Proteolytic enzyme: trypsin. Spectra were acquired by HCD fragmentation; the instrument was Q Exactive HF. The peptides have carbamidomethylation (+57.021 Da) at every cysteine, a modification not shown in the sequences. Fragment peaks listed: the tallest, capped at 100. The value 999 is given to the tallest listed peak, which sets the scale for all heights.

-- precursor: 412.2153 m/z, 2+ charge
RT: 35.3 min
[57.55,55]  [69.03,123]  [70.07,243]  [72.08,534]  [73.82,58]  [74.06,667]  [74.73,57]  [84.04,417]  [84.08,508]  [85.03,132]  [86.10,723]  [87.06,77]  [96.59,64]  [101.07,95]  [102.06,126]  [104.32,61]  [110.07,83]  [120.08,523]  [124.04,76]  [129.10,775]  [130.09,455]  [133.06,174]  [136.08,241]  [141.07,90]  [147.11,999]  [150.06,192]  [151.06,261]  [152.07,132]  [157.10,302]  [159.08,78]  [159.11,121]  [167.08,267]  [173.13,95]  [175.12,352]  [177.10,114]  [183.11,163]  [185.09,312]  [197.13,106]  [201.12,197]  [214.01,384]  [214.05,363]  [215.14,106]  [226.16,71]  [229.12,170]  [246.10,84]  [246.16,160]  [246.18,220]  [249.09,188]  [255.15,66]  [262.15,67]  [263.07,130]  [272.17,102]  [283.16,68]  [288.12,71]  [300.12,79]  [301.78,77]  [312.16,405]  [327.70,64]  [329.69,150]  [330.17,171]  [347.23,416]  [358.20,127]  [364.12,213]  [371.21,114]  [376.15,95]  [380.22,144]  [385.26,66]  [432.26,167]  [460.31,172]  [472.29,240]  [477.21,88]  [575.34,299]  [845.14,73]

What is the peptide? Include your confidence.
TM[Oxidation]DITVK
Estimated probability: 99%
Next best: none

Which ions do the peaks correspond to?
147.11  y1
129.10  y1-18
86.10  immonium L/I
74.06  a1
72.08  immonium V
84.08  immonium K-17
130.09  y1-17
347.23  y3
312.16  internal DIT-18
185.09  b2-64
575.34  y5
246.18  y2
364.12  b3
249.09  b2
460.31  y4
330.17  internal DIT
380.22  precursor-64^2
376.15  internal M[Oxidation]DI
477.21  b4
300.12  b3-64

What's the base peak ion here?
m/z 147.11 is labelled y1, which refers to the last residue (K), charge 1+.

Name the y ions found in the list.
y1, y2, y3, y4 and y5.

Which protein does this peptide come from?
Regulator of G-protein signaling 9 (RGS9, O46469, Bos taurus), residues 369 to 375; number of other genes with the same peptide: 1.